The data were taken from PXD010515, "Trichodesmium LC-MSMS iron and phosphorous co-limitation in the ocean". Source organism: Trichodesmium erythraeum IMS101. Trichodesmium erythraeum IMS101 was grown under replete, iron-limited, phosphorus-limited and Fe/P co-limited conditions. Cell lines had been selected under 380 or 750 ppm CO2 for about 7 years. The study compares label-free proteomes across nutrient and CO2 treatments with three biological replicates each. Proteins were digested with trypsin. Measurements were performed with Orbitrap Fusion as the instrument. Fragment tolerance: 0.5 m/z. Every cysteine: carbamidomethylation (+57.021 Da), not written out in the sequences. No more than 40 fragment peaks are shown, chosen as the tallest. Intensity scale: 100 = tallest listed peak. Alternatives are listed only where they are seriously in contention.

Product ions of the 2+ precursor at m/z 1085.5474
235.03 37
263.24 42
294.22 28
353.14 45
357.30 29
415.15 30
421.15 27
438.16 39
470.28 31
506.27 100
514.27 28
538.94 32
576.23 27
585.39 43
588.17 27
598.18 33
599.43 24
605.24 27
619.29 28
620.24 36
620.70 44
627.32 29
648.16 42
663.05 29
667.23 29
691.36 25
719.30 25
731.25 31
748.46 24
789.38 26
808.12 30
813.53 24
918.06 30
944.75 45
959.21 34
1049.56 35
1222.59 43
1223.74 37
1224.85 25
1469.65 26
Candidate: VYEAWDLALTFIQNPDFK - strong
Modified residues: none
Theoretical neutral mass: 2169.0783 Da
Bond coverage: 6 of 17
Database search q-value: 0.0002
Organism: Trichodesmium erythraeum
Stretches of unproven order: V1-Y2, E3-A8, L9-I12, P15-D16, F17-K18
Peak assignments:
235.03 37 a2
263.24 42 b2
294.22 28 y2
353.14 45 none
357.30 29 none
415.15 30 none
421.15 27 none
438.16 39 none
470.28 31 none
506.27 100 y4
514.27 28 none
538.94 32 none
576.23 27 none
585.39 43 none
588.17 27 none
598.18 33 none
599.43 24 none
605.24 27 none
619.29 28 none
620.24 36 y5
620.70 44 none
627.32 29 none
648.16 42 none
663.05 29 none
667.23 29 none
691.36 25 none
719.30 25 none
731.25 31 none
748.46 24 y6
789.38 26 none
808.12 30 none
813.53 24 none
918.06 30 none
944.75 45 none
959.21 34 none
1049.56 35 none
1222.59 43 y10
1223.74 37 y10+i
1224.85 25 none
1469.65 26 none